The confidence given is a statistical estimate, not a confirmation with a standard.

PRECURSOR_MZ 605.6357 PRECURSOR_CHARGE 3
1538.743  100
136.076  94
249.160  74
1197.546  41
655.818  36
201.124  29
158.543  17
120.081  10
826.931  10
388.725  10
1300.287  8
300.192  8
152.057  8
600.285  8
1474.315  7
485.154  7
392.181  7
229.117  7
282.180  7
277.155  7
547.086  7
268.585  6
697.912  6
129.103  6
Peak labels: imm F = 120.081; y1-H2O = 129.103; imm Y = 136.076; int IS = 201.124; int LD = 229.117; a2 = 249.160; b2 = 277.155; b3 = 392.181; y11^2+ = 655.818; y10 = 1197.546; y13 = 1538.743
Sequence: YLDLISNDESRNTFK (prob. 90%)
Matched intensity: 79%
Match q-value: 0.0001
From protein: Lysine--tRNA ligase (lysS, Q8XD57)
Measured neutral mass: 1813.885 Da

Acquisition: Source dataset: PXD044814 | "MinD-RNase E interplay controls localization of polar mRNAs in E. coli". organism=Escherichia coli. Sample details: strain: chi1488 (minicell-producing); material: minicells (cell poles); extract: anti-GFP pull-down of MS2-GFP-bound RNA, on-bead tryptic digest. Enzymatic digestion was performed using trypsin. Acquired on Q Exactive Plus. Charge deconvolution was applied to those fragments whose charge was readable.